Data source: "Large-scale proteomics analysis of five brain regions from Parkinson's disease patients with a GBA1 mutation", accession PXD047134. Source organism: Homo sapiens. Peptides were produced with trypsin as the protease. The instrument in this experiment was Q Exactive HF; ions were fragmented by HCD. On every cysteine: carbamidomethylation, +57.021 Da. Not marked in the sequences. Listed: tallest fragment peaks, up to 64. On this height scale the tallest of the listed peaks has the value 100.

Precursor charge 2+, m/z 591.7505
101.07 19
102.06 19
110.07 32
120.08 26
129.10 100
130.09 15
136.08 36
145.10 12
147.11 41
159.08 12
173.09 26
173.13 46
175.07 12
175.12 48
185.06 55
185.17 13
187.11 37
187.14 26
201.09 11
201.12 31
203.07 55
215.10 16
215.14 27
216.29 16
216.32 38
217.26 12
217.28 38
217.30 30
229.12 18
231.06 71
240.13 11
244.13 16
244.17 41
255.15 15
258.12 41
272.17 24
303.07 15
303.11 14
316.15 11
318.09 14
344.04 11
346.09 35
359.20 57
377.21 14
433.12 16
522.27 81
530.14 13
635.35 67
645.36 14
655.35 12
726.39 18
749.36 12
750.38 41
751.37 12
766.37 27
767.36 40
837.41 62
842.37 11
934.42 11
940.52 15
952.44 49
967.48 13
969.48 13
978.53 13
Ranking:
- DDDSDLYSPR | 99%
Mods: none
Chemical formula: C48H71N13O22
Mass error: +2.4 ppm
Bond coverage: 8 of 9
Protein match: Sorbin and SH3 domain-containing protein 1 (SORBS1, Q9BX66)
Protein's organism: Homo sapiens
Peaks accounted for: [(136.08, "imm(Y)"), (175.12, "y1"), (203.07, "a2"), (231.06, "b2"), (255.15, "y2-NH3"), (272.17, "y2"), (316.15, "int SDL"), (318.09, "a3"), (346.09, "b3"), (359.20, "y3"), (433.12, "b4"), (522.27, "y4"), (530.14, "b5-H2O"), (635.35, "y5"), (750.38, "y6"), (837.41, "y7"), (952.44, "y8")]
Further peaks fit a co-eluting peptide: TAATLATHELR, charge 2, m/z 592.33; its peaks: b2 173.09, b3 244.13, y5 655.35, y6 726.39, y8 940.52